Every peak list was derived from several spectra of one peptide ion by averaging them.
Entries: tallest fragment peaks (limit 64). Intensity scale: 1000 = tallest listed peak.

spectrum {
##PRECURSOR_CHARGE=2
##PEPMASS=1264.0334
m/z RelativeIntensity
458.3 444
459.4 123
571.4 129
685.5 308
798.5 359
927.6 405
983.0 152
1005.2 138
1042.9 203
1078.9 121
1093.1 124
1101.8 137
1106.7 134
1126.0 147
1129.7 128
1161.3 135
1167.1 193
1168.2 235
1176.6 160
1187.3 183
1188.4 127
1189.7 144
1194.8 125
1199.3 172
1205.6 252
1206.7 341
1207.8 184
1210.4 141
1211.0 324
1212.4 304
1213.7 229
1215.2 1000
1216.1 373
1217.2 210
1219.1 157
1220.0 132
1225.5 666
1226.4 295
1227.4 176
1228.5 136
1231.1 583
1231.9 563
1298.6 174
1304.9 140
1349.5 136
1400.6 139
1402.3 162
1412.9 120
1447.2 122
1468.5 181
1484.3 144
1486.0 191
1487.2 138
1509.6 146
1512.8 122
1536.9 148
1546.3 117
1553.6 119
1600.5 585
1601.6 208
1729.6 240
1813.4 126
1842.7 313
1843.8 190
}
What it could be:
1. C[+39.9949]LNDVNDS[+79.9663]EYNNVEINIPWR | 90%
Mods: cyclised carbamidomethylation on C1 and phosphorylation on S8
Calculated mass: 2526.0523 Da
Bonds covered: 5 of 19
Interpreted peaks: y3 at 458.3; y3+i at 459.4; y4 at 571.4; y5 at 685.5; y6 at 798.5; y7 at 927.6; precursor-H3PO4^2 at 1215.2; b13 at 1600.5; b13+i at 1601.6; b14 at 1729.6; b15 at 1842.7; b15+i at 1843.8

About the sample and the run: Taxonomy: Plasmodium falciparum. Precursor fragmentation: CID. The fragment scans are low resolution (about ±0.5 m/z).